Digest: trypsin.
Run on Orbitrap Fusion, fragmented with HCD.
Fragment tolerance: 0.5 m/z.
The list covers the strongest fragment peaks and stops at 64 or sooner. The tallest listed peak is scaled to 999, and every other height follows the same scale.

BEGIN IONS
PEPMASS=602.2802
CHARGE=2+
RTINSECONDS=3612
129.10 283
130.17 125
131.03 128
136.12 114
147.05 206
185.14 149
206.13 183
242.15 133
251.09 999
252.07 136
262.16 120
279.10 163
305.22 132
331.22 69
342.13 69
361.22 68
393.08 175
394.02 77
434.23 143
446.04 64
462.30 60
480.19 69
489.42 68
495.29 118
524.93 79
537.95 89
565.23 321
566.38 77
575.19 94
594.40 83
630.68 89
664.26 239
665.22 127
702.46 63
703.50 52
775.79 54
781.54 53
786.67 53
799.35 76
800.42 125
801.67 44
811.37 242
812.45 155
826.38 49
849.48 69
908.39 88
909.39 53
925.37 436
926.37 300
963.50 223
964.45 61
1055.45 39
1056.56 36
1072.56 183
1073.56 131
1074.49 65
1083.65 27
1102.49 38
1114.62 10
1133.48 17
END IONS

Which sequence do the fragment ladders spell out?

For the precursor at m/z 602.2802 in charge state 2+, the neutral mass is 1202.546 Da.

Here is the y series, read from the C-terminus and starting from water plus a proton (19.018):
y1 147.05: +128.03 = K/Q
y3 305.22: +158.17 = a gap that may be A + S, or G + T (this step gives no order)
y4 434.23: +129.01 = E
y5 565.23: +131.00 = M
y6 664.26: +99.03 = V
y7 811.37: +147.11 = F
y8 925.37: +114.00 = N
y9 1072.56: +147.19 = F
Last y ion to MH+: 130.99 = M

For the b series, read from the N-terminus and start from a proton (1.007):
b2 279.10: +278.09 = a gap that may be D + Y, or F + M, or M + M(+15.99) (this step gives no order)
b3 393.08: +113.98 = N

From these steps alone: MFNFVME(158.17 Da)(K/Q).

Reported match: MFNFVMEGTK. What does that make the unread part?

158.17: GT, 158.069 by calculation
The peptide's calculated mass is 1202.546 Da.

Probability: 99%
Peaks accounted for:
m/z 147.05: y1
m/z 305.22: y3
m/z 434.23: y4
m/z 565.23: y5
m/z 664.26: y6
m/z 811.37: y7
m/z 925.37: y8
m/z 1072.56: y9
m/z 279.10: b2
m/z 393.08: b3
m/z 129.10: y1-H2O
m/z 908.39: y8-NH3
m/z 1055.45: y9-NH3
m/z 251.09: a2
m/z 566.38: y5 13C
m/z 665.22: y6 13C
m/z 812.45: y7 13C
m/z 909.39: y8-NH3 13C
m/z 926.37: y8 13C
m/z 1073.56: y9 13C